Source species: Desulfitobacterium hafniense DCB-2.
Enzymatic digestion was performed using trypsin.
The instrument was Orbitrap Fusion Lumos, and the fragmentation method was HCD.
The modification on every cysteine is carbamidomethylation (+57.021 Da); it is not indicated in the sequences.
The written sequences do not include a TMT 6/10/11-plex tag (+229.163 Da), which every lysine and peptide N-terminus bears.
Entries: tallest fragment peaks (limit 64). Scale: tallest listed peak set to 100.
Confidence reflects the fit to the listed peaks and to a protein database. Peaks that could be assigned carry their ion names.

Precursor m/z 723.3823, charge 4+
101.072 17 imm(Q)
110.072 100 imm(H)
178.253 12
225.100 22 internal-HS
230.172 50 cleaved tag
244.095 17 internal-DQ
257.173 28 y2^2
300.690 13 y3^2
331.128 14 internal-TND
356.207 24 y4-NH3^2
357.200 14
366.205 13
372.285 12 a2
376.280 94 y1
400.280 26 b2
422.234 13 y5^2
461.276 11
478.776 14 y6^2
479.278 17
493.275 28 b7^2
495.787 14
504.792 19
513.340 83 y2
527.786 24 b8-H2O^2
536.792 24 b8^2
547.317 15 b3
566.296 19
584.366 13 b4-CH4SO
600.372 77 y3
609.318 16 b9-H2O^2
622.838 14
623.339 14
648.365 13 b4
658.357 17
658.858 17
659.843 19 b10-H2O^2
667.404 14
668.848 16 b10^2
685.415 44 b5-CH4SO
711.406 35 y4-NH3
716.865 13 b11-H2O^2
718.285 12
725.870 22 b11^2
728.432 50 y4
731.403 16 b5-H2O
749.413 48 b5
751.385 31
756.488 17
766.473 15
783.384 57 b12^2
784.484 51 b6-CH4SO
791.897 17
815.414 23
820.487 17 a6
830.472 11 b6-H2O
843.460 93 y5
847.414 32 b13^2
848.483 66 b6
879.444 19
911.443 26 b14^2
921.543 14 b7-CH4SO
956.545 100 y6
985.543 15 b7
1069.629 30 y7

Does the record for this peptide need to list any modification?
Yes, it has oxidation on M3.

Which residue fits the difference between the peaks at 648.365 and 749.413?
A residue mass of 101.048, that of threonine (T), matches the observed gap of 101.048.

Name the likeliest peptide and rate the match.
#1 GLM[Oxidation]TTVHSYTNDQQILDQSHK, 0.99